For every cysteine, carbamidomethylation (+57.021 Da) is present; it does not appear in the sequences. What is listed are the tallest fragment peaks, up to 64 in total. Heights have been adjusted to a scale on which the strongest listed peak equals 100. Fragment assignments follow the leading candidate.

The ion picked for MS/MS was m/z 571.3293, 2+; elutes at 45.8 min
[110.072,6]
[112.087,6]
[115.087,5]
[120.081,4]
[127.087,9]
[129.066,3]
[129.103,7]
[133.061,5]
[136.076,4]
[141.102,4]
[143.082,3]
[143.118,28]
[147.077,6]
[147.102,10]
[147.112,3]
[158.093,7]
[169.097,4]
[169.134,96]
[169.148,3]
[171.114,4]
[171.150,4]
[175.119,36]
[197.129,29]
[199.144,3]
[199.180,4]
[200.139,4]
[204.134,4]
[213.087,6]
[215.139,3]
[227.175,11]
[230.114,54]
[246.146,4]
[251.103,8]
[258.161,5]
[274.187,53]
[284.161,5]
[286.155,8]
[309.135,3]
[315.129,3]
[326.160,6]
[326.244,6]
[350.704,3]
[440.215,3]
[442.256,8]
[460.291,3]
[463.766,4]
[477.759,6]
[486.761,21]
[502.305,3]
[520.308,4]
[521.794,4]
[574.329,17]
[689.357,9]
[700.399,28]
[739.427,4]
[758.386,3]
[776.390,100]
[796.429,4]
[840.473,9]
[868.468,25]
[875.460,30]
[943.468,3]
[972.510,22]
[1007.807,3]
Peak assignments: 112.087 imm(R-NH3), 158.093 y1-NH3, 175.119 y1, 258.161 a2, 274.187 y2, 286.155 b2, 350.704 y6 2+, 442.256 b3, 521.794 y8 2+, 700.399 y6, 739.427 b6, 840.473 a7, 868.468 b7
Sequence: VWRPTVEVR 0.99
Modifications: none
Formula: C52H84N16O13
Theoretical neutral mass: 1140.6404 Da
Error: +3.2 ppm
Cleavages seen: 6 of 8
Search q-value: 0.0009
Protein: NACHT domain-containing protein (CHLRE_17g723450v5, A0A2K3CQG1)
Residues: 1779-1787
Neutral mass: 1140.644 Da
Probable co-eluting peptide: GIPVSDNATLR, charge 2, m/z 571.81; its peaks: 171.114 b2, 460.291 y4, 574.329 y5, 689.357 y6, 776.390 y7, 875.460 y8, 972.510 y9

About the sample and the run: The sample comes from Chlamydomonas reinhardtii. Experimental condition: strain: 21gr (CC-1690, mt+); genotype: wild type; material: cilia. Enzyme used for proteolysis: trypsin. Spectra were acquired by HCD fragmentation; the instrument was Q Exactive HF.